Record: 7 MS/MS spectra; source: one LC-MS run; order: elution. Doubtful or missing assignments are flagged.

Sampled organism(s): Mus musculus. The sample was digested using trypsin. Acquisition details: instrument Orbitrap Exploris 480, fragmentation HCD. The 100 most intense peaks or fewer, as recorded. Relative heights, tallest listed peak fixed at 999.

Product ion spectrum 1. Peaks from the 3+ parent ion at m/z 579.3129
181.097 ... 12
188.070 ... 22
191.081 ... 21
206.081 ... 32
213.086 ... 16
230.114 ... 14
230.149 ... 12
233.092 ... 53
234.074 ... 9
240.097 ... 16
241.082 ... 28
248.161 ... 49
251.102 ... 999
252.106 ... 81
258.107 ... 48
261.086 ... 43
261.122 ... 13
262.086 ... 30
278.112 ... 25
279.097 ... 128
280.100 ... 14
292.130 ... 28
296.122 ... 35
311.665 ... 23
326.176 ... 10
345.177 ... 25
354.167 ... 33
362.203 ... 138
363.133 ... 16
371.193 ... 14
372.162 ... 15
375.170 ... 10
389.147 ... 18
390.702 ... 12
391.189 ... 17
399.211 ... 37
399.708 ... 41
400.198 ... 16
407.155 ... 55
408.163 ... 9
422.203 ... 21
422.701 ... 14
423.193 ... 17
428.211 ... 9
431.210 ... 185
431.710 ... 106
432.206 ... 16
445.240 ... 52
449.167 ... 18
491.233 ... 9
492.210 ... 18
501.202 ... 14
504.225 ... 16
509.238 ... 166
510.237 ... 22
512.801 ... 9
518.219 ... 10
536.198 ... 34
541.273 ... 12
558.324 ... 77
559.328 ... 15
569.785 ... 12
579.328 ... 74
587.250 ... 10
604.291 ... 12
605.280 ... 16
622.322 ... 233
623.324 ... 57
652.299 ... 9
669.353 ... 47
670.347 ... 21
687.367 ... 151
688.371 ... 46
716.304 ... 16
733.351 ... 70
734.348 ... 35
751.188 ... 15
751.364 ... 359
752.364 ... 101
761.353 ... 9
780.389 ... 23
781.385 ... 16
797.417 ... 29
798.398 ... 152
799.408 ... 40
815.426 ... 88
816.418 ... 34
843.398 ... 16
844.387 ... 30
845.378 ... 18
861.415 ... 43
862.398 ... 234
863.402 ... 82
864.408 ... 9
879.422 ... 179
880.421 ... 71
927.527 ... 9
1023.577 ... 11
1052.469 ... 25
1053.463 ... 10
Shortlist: no peptide assigned
Part of the spectrum fits: DYQELM[Oxidation]NTK (2+), giving 248.161 is y2, 279.097 is b2, 362.203 is y3, 407.155 is b3, 509.238 is y4, 536.198 is b4, 622.322 is y5, 751.364 is y6, 879.422 is y7

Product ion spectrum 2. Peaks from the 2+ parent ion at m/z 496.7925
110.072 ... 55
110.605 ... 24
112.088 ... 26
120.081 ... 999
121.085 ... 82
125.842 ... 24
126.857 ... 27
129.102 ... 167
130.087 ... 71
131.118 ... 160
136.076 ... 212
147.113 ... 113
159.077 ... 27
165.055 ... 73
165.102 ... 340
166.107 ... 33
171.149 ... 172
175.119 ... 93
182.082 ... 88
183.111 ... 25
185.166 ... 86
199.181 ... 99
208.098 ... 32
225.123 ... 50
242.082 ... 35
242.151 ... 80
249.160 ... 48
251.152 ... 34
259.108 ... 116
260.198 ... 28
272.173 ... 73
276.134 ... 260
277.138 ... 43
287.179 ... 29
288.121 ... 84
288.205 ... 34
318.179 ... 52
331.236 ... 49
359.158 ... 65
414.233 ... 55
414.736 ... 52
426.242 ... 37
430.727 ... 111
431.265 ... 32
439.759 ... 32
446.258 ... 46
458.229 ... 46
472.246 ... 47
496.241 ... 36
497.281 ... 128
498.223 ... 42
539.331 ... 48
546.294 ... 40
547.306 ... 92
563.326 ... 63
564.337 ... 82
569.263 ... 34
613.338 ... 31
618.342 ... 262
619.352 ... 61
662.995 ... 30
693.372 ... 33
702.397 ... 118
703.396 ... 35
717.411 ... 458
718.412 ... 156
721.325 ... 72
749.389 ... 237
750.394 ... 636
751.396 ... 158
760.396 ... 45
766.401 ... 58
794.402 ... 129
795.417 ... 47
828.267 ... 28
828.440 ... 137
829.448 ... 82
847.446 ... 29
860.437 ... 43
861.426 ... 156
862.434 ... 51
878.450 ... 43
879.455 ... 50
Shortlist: none found

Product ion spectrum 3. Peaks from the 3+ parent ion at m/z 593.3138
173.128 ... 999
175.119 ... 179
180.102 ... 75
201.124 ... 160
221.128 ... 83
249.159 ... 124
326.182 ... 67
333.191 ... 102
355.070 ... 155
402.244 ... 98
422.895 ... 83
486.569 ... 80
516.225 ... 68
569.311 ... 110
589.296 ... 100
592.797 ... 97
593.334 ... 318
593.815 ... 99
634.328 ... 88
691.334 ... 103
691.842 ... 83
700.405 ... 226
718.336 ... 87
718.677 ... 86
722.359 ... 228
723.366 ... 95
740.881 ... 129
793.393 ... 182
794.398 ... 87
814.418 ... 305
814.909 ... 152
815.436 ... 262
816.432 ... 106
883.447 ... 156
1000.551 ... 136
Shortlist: unknown

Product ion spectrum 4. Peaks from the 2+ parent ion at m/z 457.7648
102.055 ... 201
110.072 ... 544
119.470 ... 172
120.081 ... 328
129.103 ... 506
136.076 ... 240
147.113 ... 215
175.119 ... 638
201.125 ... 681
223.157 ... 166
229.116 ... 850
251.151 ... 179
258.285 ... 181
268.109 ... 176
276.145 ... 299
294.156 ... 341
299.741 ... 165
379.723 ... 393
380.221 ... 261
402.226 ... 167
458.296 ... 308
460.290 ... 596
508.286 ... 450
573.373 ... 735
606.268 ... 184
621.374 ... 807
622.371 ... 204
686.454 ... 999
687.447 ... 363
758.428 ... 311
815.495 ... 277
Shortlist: unidentified

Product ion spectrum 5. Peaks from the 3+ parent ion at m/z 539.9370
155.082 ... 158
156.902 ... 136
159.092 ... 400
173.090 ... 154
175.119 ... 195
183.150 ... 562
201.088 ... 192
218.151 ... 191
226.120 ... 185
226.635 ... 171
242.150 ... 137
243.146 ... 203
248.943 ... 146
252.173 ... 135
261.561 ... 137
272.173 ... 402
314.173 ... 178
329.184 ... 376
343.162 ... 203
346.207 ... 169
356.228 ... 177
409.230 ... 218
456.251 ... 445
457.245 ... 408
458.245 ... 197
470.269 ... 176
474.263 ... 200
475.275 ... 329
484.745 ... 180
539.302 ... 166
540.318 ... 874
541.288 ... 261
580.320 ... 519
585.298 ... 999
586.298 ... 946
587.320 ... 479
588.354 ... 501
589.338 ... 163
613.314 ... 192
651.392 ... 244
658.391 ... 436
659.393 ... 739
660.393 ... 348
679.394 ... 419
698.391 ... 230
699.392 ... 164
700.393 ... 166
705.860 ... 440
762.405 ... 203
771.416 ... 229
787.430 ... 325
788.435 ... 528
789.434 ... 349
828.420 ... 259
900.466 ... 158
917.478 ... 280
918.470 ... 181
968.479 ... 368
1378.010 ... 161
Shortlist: no confident match
Part of the spectrum fits: NKLNDLEEALQQAK (3+), giving 218.151 is y2, 243.146 is b2, 346.207 is y3, 356.228 is b3, 470.269 is b4, 474.263 is y4, 585.298 is b5, 658.391 is y6, 787.430 is y7

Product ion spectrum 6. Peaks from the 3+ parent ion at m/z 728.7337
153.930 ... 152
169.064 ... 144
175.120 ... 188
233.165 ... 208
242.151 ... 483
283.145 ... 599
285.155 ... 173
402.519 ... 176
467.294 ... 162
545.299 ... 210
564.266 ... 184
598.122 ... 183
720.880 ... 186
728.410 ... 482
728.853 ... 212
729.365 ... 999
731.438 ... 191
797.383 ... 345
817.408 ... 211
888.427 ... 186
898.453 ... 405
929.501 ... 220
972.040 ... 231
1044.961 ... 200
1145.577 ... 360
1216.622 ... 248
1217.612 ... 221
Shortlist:
* LQTLATNLLASEASDKGNLPK (about even)
Labelled peaks: 242.151 is b2, 285.155 is internal GNL, 929.501 is y9, 972.040 is y19^2, 1145.577 is y11, 1216.622 is y12

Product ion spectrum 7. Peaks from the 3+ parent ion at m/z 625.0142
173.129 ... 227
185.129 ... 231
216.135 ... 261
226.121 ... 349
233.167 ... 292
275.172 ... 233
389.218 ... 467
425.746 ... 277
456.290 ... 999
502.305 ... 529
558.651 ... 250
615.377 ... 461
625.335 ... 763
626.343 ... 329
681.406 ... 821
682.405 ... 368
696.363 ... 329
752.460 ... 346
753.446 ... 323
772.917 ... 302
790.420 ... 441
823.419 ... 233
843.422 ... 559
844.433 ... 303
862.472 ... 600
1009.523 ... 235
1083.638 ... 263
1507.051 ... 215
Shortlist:
* LSKDQFALAFHLINQK (highly likely)
Modifications: none; Calculated mass: 1872.0258 Da; Explained intensity: 30%; Backbone bonds with an ion: 7 of 15; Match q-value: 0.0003
Labelled peaks: 173.129 is a2, 275.172 is y2, 389.218 is y3, 502.305 is y4, 615.377 is y5, 752.460 is y6, 772.917 is y13^2, 790.420 is b7, 1083.638 is y9